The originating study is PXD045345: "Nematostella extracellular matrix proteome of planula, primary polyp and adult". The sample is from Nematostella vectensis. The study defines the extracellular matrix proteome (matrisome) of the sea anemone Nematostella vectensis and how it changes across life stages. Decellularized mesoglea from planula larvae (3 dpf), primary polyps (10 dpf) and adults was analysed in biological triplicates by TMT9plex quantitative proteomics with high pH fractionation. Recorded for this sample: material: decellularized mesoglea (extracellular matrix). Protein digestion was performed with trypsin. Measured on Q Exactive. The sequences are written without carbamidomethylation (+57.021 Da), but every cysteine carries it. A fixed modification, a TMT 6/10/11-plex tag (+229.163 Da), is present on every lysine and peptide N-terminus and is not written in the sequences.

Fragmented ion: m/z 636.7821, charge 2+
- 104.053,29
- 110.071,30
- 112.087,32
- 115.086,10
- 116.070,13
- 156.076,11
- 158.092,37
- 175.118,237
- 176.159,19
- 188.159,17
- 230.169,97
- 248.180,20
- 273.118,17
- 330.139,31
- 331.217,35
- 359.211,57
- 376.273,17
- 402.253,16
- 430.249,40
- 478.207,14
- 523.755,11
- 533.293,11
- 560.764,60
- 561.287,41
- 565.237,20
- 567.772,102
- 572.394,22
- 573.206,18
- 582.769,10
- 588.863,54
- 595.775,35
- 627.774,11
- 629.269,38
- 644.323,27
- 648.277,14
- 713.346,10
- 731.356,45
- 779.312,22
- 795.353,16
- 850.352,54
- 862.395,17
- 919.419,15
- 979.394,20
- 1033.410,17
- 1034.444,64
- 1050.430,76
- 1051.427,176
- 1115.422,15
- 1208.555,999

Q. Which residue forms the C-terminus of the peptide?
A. R, that is, arginine.

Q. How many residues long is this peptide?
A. 9 amino acid residues.

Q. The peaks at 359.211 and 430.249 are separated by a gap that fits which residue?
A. For a gap of 71.038, the match is alanine (A), with residue mass 71.037.

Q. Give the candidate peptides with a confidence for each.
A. EAMM[+15.9949]SMGDR [95%]

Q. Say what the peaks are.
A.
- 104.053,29 [imm M]
- 110.071,30 [unassigned]
- 112.087,32 [imm R-NH3]
- 115.086,10 [unassigned]
- 116.070,13 [unassigned]
- 156.076,11 [unassigned]
- 158.092,37 [y1-NH3]
- 175.118,237 [y1]
- 176.159,19 [unassigned]
- 188.159,17 [unassigned]
- 230.169,97 [tag ion]
- 248.180,20 [unassigned]
- 273.118,17 [y2-NH3]
- 330.139,31 [y3-NH3]
- 331.217,35 [a1]
- 359.211,57 [b1]
- 376.273,17 [unassigned]
- 402.253,16 [a2]
- 430.249,40 [b2]
- 478.207,14 [y4]
- 523.755,11 [unassigned]
- 533.293,11 [a3]
- 560.764,60 [unassigned]
- 561.287,41 [b3]
- 565.237,20 [y5]
- 567.772,102 [unassigned]
- 572.394,22 [unassigned]
- 573.206,18 [unassigned]
- 582.769,10 [unassigned]
- 588.863,54 [unassigned]
- 595.775,35 [unassigned]
- 627.774,11 [precursor-H2O++]
- 629.269,38 [unassigned]
- 644.323,27 [b4-CH4SO]
- 648.277,14 [y6-CH4SO]
- 713.346,10 [unassigned]
- 731.356,45 [b5-CH4SO]
- 779.312,22 [y7-CH4SO]
- 795.353,16 [b5]
- 850.352,54 [y8-CH4SO]
- 862.395,17 [b6-CH4SO]
- 919.419,15 [b7-CH4SO]
- 979.394,20 [unassigned]
- 1033.410,17 [unassigned]
- 1034.444,64 [b8-CH4SO]
- 1050.430,76 [unassigned]
- 1051.427,176 [unassigned]
- 1115.422,15 [unassigned]
- 1208.555,999 [unassigned]

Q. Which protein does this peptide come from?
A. EF-hand domain-containing protein (NEMVEDRAFT_v1g240868, A7RUY1), residues 124 to 132.

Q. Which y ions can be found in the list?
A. y1, y4 and y5.

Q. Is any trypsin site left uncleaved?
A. There are none.

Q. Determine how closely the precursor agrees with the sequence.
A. Referenced to the computed m/z of 636.7828, the error is -1.2 ppm.